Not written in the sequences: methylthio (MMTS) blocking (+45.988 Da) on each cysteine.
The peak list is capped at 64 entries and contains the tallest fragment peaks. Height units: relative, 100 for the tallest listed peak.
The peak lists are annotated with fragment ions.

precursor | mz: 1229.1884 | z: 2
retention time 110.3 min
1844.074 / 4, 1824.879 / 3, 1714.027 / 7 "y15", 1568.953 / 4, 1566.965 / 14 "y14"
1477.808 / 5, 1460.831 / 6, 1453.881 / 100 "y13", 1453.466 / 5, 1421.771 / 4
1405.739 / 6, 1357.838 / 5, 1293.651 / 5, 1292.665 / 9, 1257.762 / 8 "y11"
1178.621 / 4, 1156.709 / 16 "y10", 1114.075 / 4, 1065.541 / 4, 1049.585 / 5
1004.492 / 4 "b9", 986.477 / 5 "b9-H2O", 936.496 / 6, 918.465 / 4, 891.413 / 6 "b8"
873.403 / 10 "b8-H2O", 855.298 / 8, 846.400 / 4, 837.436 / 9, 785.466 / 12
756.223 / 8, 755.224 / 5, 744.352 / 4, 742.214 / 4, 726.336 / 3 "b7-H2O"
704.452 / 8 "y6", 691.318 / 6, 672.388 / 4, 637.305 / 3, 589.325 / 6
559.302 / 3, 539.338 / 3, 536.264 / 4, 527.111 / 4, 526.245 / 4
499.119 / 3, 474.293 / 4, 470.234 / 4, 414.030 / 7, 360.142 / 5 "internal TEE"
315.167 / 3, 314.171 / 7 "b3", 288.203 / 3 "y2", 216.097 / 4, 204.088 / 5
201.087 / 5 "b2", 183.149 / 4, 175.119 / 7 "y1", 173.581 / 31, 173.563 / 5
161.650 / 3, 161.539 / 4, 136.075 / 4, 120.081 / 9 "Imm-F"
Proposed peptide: AELATEEFLPVTPILEGFVILR (confidence 0.90)
Formula: C116H185N25O33 | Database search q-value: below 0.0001 | Taxon: Mus musculus | Neutral mass: 2456.362 Da | Order taken from the database: A1-E2, A4-E7, P10-V11, P13-E16, G17-I20

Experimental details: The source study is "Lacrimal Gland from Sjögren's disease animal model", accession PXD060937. This sample is of Mus musculus origin. Sample conditions: material: lacrimal gland; strain: NOR/LtJ (NOD-derived); health: Sjögren's disease model (dry eye); time: 38 weeks of age; extract: urea lysate, S-Trap tryptic digest. Cleavage enzyme: trypsin. Mass spectrometer Orbitrap Fusion ETD, fragmentation HCD.